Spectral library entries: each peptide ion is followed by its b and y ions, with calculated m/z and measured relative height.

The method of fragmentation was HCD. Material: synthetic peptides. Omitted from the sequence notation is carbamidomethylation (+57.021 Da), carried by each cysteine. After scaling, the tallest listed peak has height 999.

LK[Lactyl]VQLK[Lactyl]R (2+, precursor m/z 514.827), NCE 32
- 715.45/999 (y5)
- 314.21/430 (b2)
- 616.38/394 (y4)
- 915.56/145 (y6)
- 175.12/137 (y1)
- 488.32/129 (y3)
- 458.28/82 (y6 2+)
- 413.28/81 (b3)
- 375.24/75 (y2)
- 541.33/15 (b4)
- 654.42/10 (b5)
- 308.69/3 (y4 2+)
- 854.53/3 (b6)

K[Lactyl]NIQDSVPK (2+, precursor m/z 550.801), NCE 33
- 244.17/999 (y2)
- 315.17/411 (b2)
- 786.44/228 (y7)
- 147.11/175 (y1)
- 428.25/169 (b3)
- 900.48/166 (y8)
- 673.35/127 (y6)
- 545.29/109 (y5)
- 430.27/101 (y4)
- 343.23/45 (y3)
- 671.34/34 (b5)
- 556.31/30 (b4)
- 758.37/19 (b6)
- 857.44/10 (b7)

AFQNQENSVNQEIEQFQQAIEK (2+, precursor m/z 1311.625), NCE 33
- 1120.56/999 (y9)
- 460.28/864 (y4)
- 863.46/738 (y7)
- 1604.79/663 (y13)
- 716.39/536 (y6)
- 1362.69/481 (y11)
- 389.24/461 (y3)
- 588.34/448 (y5)
- 1233.65/429 (y10)
- 991.52/424 (y8)
- 276.16/390 (y2)
- 461.21/378 (b4)
- 347.17/344 (b3)
- 589.27/322 (b5)
- 919.39/268 (b8)
- 147.11/261 (y1)
- 1790.89/260 (y15)
- 219.11/244 (b2)
- 718.32/222 (b6)
- 1490.75/208 (y12)
- 1703.86/195 (y14)

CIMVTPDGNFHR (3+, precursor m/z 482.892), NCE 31
- 175.12/999 (y1)
- 472.22/429 (y8 2+)
- 842.39/428 (y7)
- 421.70/414 (y7 2+)
- 274.12/359 (b2)
- 630.31/245 (y5)
- 745.34/192 (y6)
- 459.25/147 (y3)
- 312.18/147 (y2)
- 405.16/105 (b3)
- 504.23/105 (b4)
- 315.66/81 (y5 2+)
- 943.44/71 (y8)
- 587.28/63 (y10 2+)
- 373.17/60 (y6 2+)
- 573.29/53 (y4)
- 287.15/46 (y4 2+)
- 1042.51/35 (y9)
- 874.38/18 (b8)
- 817.36/7 (b7)

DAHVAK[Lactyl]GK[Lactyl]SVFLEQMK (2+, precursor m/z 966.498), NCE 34
- 324.13/999 (b3)
- 423.20/367 (b4)
- 494.24/274 (b5)
- 1238.64/265 (y10)
- 1509.80/253 (y12)
- 147.11/236 (y1)
- 694.35/176 (b6)
- 981.51/150 (y8)
- 951.49/130 (b8)
- 795.41/122 (y6)
- 535.25/121 (y4)
- 278.15/120 (y2)
- 648.34/119 (y5)
- 1438.76/109 (y11)
- 1284.66/97 (b11)
- 406.21/77 (y3)
- 1137.59/76 (b10)
- 1038.52/72 (b9)
- 1608.87/64 (y13)
- 1526.78/62 (b13)
- 1181.62/61 (y9)
- 873.47/59 (y14 2+)
- 1397.74/53 (b12)

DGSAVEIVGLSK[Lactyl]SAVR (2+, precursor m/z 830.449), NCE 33
- 889.51/999 (y8)
- 988.58/767 (y9)
- 1230.71/557 (y11)
- 1101.66/379 (y10)
- 719.40/293 (y6)
- 331.12/202 (b4)
- 175.12/199 (y1)
- 832.49/158 (y7)
- 1329.77/145 (y12)
- 559.24/128 (b6)
- 430.19/113 (b5)
- 260.09/104 (b3)
- 274.19/97 (y2)
- 632.37/85 (y5)
- 432.26/75 (y4)
- 672.32/65 (b7)
- 173.06/52 (b2)
- 345.22/39 (y3)
- 1400.81/25 (y13)
- 771.39/23 (b8)
- 828.41/19 (b9)
- 1028.53/18 (b11)

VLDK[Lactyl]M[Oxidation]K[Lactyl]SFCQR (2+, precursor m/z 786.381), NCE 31
- 175.12/999 (y1)
- 213.16/657 (b2)
- 303.18/457 (y2)
- 528.30/221 (b4)
- 675.34/208 (b5)
- 328.19/173 (b3)
- 875.45/45 (b6)
- 962.49/34 (b7)
- 1109.55/33 (b8)
- 635.30/24 (b9 2+)
- 622.79/14 (y8 2+)
- 697.31/11 (y5)
- 555.28/9 (b8 2+)
- 1244.58/7 (y8)
- 610.28/3 (y4)

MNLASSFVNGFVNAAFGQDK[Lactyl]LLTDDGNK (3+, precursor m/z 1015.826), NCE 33
- 147.11/999 (y1)
- 649.28/786 (y6)
- 762.36/632 (y7)
- 246.09/617 (b2)
- 1375.67/532 (y12)
- 359.17/330 (b3)
- 548.23/309 (y5)
- 1522.74/288 (y13)
- 517.24/256 (b5)
- 433.20/248 (y4)